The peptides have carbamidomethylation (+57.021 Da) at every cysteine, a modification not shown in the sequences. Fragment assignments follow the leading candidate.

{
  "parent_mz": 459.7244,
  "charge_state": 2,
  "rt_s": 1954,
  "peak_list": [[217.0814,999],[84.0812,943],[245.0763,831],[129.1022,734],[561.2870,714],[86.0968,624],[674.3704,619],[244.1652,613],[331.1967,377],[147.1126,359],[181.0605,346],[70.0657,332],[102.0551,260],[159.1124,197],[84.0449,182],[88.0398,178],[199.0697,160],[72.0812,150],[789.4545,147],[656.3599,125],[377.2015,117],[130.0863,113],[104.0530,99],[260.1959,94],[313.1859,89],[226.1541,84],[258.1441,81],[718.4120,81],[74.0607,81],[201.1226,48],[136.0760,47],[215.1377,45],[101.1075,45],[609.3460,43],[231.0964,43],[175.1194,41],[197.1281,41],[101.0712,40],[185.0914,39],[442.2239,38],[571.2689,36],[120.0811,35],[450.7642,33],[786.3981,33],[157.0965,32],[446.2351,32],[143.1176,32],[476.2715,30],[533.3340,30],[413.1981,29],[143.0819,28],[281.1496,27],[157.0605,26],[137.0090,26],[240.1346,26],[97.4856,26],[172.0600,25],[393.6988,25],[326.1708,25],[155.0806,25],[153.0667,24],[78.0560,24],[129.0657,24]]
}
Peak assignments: 147.1126 y1 | 244.1652 y2 | 331.1967 y3 | 561.2870 y5 | 281.1496 y5(2+) | 674.3704 y6 | 245.0763 b2 | 129.1022 y1-H2O | 130.0863 y1-NH3 | 226.1541 y2-H2O | 313.1859 y3-H2O | 442.2239 y4-H2O | 656.3599 y6-H2O | 393.6988 y7-NH3(2+) | 88.0398 a1 | 217.0814 a2 | 157.0965 int SP-CO | 185.0914 int SP | 197.1281 int LT-H2O | 215.1377 int LT | 231.0964 int TE | 70.0657 P immonium | 74.0607 T immonium | 84.0449 E-H2O immonium | 84.0812 K-NH3 immonium | 86.0968 L/I immonium | 101.1075 K immonium | 102.0551 E immonium
Likeliest peptide: DELTESPK
Certainty: 99%
Modifications: none | Chemical formula: C38H63N9O17 | Mass error: +0.1 ppm | Share of listed intensity explained: 79% | Observed mass: 917.434 Da | Residues the ladder does not order: D1-E2, T4-E5

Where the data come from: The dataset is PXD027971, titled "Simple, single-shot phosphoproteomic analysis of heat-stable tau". Organisms in this study: Macaca mulatta and Rattus norvegicus. The sample: material: dorsolateral prefrontal cortex; time: 19.5 years of age; age group: aged, low tau phosphorylation; extract: heat-stable fraction, total lysate (unenriched). Protease: trypsin. Mass spectrometer used: Q Exactive.